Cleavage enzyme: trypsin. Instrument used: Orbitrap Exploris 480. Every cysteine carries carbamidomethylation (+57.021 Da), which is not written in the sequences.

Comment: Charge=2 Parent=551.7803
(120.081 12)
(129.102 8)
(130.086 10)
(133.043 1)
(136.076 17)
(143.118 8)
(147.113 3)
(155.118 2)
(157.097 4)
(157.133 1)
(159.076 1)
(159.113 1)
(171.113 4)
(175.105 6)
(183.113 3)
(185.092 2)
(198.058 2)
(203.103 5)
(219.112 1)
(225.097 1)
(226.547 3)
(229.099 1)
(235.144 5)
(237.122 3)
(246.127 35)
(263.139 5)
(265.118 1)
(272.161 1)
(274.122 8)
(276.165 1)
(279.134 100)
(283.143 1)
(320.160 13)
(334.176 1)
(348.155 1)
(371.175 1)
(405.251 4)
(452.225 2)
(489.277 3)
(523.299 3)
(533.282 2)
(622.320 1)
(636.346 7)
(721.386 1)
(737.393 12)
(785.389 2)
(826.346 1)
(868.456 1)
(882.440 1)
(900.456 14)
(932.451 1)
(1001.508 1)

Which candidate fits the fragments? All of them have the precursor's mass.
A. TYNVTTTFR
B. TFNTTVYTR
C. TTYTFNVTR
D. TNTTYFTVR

Option: C; peptide: TTYTFNVTR.

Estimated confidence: 99%
Assigned peaks:
* 120.08 = Imm-F
* 136.08 = Imm-Y
* 175.11 = a2
* 185.09 = b2-H2O
* 203.10 = b2
* 276.17 = y2
* 348.16 = b3-H2O
* 489.28 = y4
* 636.35 = y5
* 737.39 = y6
* 882.44 = y7-H2O
* 900.46 = y7
* 1001.51 = y8